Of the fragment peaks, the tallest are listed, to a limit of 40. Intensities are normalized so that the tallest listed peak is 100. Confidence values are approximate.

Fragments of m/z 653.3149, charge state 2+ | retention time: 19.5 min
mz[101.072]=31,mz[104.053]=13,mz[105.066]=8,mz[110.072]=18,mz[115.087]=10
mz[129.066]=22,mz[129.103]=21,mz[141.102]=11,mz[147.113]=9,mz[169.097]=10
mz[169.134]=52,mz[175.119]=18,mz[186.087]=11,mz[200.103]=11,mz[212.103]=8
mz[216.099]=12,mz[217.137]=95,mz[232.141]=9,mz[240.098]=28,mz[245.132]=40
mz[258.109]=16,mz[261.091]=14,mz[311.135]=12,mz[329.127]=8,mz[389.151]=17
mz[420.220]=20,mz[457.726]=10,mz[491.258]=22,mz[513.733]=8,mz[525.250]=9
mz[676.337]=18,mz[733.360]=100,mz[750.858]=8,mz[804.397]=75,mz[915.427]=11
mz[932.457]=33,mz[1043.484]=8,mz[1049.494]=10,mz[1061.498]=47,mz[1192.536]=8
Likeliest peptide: IMEQAGGQASTGR
Conf.: confident
Explained intensity: 76%
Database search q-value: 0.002
Measured neutral mass: 1304.615 Da
Peptide ends: one end was not made by the enzyme
Annotated peaks:
733.36,y8
217.14,a2
804.40,y9
1061.50,y11
245.13,b2
932.46,y10
101.07,imm. Q
240.10,internal EQ-H2O
129.07,internal AG
491.26,y5
420.22,y4
175.12,y1
676.34,y7
389.15,internal MEQ
258.11,internal EQ
261.09,internal ME
104.05,imm. M
915.43,y10-NH3
200.10,internal QA
186.09,internal GQ
457.73,y10-H2O^2
232.14,y2
1192.54,y12
1043.48,y11-H2O

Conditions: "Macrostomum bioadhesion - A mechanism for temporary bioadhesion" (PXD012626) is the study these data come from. The sample was obtained from Macrostomum lignano. Sample conditions: strain: DV1; material: tail tissue; extract: deglycosylated. Enzyme: trypsin. How were the spectra acquired? On Q Exactive, using HCD.